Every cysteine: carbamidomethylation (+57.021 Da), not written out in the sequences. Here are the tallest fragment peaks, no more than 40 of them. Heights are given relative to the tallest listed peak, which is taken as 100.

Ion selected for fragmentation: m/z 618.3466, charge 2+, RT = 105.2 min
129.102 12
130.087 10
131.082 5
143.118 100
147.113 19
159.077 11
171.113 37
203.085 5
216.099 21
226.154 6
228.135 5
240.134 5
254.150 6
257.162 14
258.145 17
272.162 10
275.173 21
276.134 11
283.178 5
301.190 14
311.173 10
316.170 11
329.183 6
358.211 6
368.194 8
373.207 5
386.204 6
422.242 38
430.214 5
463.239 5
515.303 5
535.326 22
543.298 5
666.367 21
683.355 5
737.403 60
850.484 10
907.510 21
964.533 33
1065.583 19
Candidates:
* GLTGGIAMLFQK, probability 0.99
Modified residues: none
Molecular formula: C56H94N14O15S
Precursor mass error: +3.5 ppm
Matched intensity: 94%
Bond coverage: 10 of 11
Precursor neutral mass: 1234.679 Da
Order taken from the database: G1-L2
Peaks accounted for: {"y1-H2O+": 129.102, "y1-NH3+": 130.087, "internal TG-CO": 131.082, "a2+": 143.118, "y1+": 147.113, "internal TG": 159.077, "b2+": 171.113, "internal AM": 203.085, "internal TGG": 216.099, "internal GGI": 228.135, "b3-H2O+": 254.150, "y2-H2O+": 257.162, "y2-NH3+": 258.145, "b3+": 272.162, "y2+": 275.173, "internal FQ": 276.134, "a4+": 301.190, "b4-H2O+": 311.173, "internal IAM": 316.170, "b4+": 329.183, "a5+": 358.211, "b5-H2O+": 368.194, "b5+": 386.204, "y3+": 422.242, "internal AMLF": 463.239, "y4+": 535.326, "y5+": 666.367, "b8-H2O+": 683.355, "y6+": 737.403, "y7+": 850.484, "y8+": 907.510, "y9+": 964.533, "y10+": 1065.583}

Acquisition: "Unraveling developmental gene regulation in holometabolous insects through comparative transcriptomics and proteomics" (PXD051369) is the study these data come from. Sample organism: Bombyx mori. Recorded for this sample: material: whole animal; time: pupa, day 3 post-pupation; stage: pupa. The proteins had been digested by trypsin. Acquisition details: instrument Orbitrap Exploris 480, fragmentation HCD.